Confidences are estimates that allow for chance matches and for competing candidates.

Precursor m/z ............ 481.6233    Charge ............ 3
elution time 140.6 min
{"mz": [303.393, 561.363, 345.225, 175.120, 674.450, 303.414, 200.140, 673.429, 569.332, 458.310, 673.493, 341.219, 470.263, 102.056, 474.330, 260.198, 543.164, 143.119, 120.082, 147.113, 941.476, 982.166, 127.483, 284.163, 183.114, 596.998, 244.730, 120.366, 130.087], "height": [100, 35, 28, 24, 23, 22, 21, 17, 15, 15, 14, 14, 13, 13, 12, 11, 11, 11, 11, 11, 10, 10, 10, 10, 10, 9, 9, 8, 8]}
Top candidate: NLLEVAELSTLLK - 99%
Modifications: none
Molecular formula: C65H115N15O21
Calculated mass: 1441.8392 Da
Precursor mass error: +6.1 ppm
Bonds covered: 8 of 12
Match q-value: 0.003
From protein: GM03767p (mRpL12, Q9VSR5)
Location: 63-75
Neutral mass: 1441.848 Da
Termini: one end was not made by the enzyme
Stretches of unproven order: N1-L3, A6-E7, T10-L11
Fragment assignments:
147.113	y1
260.198	y2
474.330	y4
561.363	y5
674.450	y6
341.219	b3
470.263	b4
569.332	b5
130.087	y1-NH3
200.140	a2
102.056	imm. E

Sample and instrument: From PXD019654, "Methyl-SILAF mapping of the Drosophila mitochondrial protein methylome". Organism: Drosophila melanogaster. Enzymatic digestion was performed using trypsin. Tandem mass spectra were obtained by HCD.